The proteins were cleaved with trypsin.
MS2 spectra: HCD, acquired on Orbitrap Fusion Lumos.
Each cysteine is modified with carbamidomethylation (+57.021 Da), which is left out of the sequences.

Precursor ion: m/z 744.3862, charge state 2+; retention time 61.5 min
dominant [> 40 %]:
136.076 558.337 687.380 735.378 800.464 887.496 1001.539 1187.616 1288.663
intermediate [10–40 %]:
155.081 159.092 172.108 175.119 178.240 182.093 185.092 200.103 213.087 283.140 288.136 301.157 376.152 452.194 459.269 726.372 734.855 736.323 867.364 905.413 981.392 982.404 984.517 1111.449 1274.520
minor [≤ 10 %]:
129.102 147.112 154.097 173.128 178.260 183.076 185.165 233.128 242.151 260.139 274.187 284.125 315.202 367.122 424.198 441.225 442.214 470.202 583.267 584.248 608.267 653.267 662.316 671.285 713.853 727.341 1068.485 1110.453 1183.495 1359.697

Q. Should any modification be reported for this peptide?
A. Negative.

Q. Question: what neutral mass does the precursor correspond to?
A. 1486.758 Da [(m/z − 1.00728) × 2].

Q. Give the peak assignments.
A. 175.119 (y1 +R) | 274.187 (y2 +V) | 459.269 (y4 +GQ) | 558.337 (y5 +V) | 687.380 (y6 +E) | 800.464 (y7 +L) | 887.496 (y8 +S) | 1001.539 (y9 +N) | 1187.616 (y10 +W) | 1288.663 (y11 +T) | 1359.697 (y12 +A) | 200.103 (b2 +QA) | 984.517 (y9-NH3) | 182.093 (b2-H2O) | 183.076 (b2-NH3) | 283.140 (b3-H2O) | 284.125 (b3-NH3) | 470.202 (b4-NH3) | 583.267 (b5-H2O) | 584.248 (b5-NH3) | 671.285 (b6-NH3) | 172.108 (a2) | 735.378 (parent-H2O²⁺) | 260.139 (internal TW-CO) | 288.136 (internal TW) | 159.092 (imm. W)

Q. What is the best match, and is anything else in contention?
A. QATWNSLEVGQVR (confidence 0.99)

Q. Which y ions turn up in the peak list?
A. y1, y2, y4, y5, y6, y7, y8, y9, y10, y11 and y12.

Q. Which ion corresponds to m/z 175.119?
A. Ion: y1. m/z: 175.119. Corresponds to the last residue (R), charge 1+.